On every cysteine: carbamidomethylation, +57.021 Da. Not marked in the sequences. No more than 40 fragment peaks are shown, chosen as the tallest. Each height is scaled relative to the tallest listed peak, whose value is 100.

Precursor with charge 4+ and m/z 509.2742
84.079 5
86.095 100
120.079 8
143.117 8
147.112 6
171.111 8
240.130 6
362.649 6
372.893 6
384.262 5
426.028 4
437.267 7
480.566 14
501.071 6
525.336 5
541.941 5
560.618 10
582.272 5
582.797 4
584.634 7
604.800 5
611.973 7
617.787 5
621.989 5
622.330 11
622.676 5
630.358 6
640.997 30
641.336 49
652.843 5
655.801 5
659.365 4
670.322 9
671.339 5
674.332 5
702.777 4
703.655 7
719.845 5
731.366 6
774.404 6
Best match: IGLAGLAVMGQNLALNIAEK, carrying a calcium ion in place of two protons (+37.947 Da) at an undetermined site
P(correct): 40%
Next best: something unlisted - 60%
Marked peaks: 84.079 [imm(K-NH3)]; 86.095 [imm(L/I)]; 143.117 [a(2)]; 147.112 [y(1)]; 171.111 [b(2)]; 525.336 [b(6)]; 604.800 [y(11)++]; 670.322 [y(12)++]; 719.845 [y(13)++]

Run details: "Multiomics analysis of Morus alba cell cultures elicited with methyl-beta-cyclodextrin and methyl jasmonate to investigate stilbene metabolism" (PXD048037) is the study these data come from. The sample was prepared from Morus alba. The sample: material: suspension culture cells; extract: total protein, phenol extraction, tryptic digest. The protease here was trypsin. The spectra come from 6550 iFunnel Q-TOF LC/MS, and fragmentation was by CID.